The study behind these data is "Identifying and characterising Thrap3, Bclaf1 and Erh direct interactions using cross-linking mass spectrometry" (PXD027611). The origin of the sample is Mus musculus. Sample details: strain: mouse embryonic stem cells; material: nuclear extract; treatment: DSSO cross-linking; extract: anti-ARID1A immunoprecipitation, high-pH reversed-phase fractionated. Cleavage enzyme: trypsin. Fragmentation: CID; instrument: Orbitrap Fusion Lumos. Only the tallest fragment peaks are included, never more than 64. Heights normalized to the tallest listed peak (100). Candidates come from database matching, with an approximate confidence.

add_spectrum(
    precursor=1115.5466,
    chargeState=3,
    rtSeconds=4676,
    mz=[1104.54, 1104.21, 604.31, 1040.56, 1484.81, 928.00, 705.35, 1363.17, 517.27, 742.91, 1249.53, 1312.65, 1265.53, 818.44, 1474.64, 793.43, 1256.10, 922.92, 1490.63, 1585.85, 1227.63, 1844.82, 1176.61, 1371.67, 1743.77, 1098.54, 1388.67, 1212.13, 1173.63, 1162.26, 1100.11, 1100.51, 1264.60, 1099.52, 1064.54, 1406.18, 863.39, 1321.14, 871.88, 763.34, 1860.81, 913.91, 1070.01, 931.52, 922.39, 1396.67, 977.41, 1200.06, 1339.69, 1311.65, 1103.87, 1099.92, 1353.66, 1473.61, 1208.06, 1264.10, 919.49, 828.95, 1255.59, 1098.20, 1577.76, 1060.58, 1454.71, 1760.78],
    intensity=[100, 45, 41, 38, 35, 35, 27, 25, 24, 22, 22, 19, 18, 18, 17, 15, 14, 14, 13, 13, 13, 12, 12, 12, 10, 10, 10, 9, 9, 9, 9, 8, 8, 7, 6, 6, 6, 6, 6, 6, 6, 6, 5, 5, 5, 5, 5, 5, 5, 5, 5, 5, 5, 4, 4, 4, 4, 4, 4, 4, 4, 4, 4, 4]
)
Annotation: y5 517.27; y6 +S 604.31; y7 +T 705.35; y8 +L 818.44; y9 +L 931.52; y11 +NQ 1173.63; y14 +PTL 1484.81; y14(2+) 742.91; y15 +T 1585.85; y15(2+) 793.43; y16(2+) +A 828.95; y18(2+) +PT 928.00; y20(2+) +PQ 1040.56; y24(2+) 1176.61; y25(2+) +A 1212.13; y28(2+) +PSA 1339.69; b16 1265.53; b18 +PQ 1490.63; b22 1860.81; y18-NH3(2+) 919.49; b18-NH3 1473.61
Best hit: FGAM[Dioxidation]GGGGPSAAGGGTPQPTATPTLNQLLTSPSSAR
Confidence in the match: 35%